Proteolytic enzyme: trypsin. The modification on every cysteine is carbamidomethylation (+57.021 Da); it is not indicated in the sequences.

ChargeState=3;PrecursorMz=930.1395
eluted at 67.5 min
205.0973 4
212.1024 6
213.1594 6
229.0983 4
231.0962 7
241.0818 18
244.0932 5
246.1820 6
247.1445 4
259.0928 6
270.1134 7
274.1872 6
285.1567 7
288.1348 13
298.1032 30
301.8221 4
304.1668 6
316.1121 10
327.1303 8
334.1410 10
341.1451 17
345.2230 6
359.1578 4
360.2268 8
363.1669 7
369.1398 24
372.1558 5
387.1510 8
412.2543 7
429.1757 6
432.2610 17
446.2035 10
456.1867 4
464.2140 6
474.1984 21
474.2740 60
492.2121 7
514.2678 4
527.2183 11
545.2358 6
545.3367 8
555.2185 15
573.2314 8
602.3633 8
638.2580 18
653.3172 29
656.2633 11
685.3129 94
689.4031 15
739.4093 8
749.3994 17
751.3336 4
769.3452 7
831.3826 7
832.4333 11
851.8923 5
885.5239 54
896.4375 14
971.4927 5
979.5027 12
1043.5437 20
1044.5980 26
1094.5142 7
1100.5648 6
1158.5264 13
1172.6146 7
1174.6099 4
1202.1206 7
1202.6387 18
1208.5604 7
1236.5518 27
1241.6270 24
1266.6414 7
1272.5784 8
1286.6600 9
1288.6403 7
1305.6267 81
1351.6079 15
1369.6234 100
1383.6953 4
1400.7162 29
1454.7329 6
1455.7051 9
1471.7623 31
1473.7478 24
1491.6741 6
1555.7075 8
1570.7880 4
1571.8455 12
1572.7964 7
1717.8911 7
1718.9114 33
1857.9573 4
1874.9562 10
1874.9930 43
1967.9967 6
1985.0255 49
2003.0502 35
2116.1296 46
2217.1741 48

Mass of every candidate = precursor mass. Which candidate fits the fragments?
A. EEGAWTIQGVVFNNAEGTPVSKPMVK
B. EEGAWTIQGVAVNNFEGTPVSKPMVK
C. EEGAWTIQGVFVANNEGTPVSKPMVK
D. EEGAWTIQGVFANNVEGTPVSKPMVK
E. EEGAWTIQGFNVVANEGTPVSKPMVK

Option C: EEGAWTIQGVFVANNEGTPVSKPMVK. b and y ions that find a matching peak: 12 for A, 12 for B, 14 for C, 11 for D and 11 for E.

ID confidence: 99%
Annotation: 231.0962 a(2) | 241.0818 b(2)-H2O | 246.1820 y(2) | 259.0928 b(2) | 285.1567 QGV internal | 298.1032 b(3)-H2O | 304.1668 GVF internal | 316.1121 b(3) | 359.1578 a(4) | 369.1398 b(4)-H2O | 387.1510 b(4) | 412.2543 PVSK internal | 429.1757 ANNE internal | 474.2740 y(4) | 545.2358 a(5) | 555.2185 b(5)-H2O | 573.2314 b(5) | 602.3633 y(5) | 656.2633 b(6)-H2O | 689.4031 y(6) | 769.3452 b(7)-H2O | 885.5239 y(8) | 1172.6146 y(11) | 1286.6600 y(12) | 1383.6953 y(13)-NH3 | 1400.7162 y(13) | 1454.7329 y(14)-NH3 | 1471.7623 y(14) | 1717.8911 y(16) | 1985.0255 y(19)-NH3
Further peaks fit a co-eluting peptide: GTFGEPNDFM(ox)GM(ox)ISAVR, charge 2, m/z 930.91; its peaks: 274.1872 y(2) | 345.2230 y(3) | 363.1669 b(4) | 492.2121 b(5) | 545.3367 y(5) | 749.3994 y(7) | 896.4375 y(8) | 1158.5264 y(10) | 1272.5784 y(11) | 1369.6234 y(12)